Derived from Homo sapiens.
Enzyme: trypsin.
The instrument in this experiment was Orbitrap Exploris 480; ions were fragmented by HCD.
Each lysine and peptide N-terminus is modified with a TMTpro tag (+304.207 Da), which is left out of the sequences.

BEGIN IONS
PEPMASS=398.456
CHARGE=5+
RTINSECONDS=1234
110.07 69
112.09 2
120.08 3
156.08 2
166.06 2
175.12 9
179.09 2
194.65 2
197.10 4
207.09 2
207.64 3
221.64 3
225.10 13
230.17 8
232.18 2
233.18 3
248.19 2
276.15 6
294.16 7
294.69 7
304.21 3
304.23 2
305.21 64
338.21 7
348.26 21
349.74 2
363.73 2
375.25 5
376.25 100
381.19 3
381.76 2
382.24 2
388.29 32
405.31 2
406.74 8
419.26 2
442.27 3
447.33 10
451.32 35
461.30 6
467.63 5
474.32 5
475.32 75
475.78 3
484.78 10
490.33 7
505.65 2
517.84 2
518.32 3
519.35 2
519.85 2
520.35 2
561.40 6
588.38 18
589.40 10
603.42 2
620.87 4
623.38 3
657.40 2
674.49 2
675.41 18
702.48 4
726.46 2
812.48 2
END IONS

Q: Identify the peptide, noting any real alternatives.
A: AVLKGVHSHK
Conf.: 99%

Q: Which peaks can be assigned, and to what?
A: 451.32 (y1) | 588.38 (y2) | 294.69 (y2 2+) | 675.41 (y3) | 338.21 (y3 2+) | 812.48 (y4) | 406.74 (y4 2+) | 484.78 (y6 2+) | 376.25 (b1) | 475.32 (b2) | 657.40 (y3-H2O) | 475.78 (y6-H2O 2+) | 348.26 (a1) | 447.33 (a2) | 197.10 (int. HS-CO) | 207.09 (int. HS-H2O) | 225.10 (int. HS) | 294.16 (int. GVH) | 381.19 (int. GVHS) | 490.33 (int. KG) | 589.40 (int. KGV) | 603.42 (int. LKG) | 702.48 (int. VLKG) | 726.46 (int. KGVH) | 110.07 (immonium H) | 305.21 (tag ion)

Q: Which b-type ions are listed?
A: b1 and b2.

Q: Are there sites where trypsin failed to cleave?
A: After K4; 1 in total.

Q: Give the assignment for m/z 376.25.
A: m/z 376.25 is assigned as b1, that is, the first residue (A), charge 1+.

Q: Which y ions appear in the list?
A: y1, y2, y3, y4 and y6.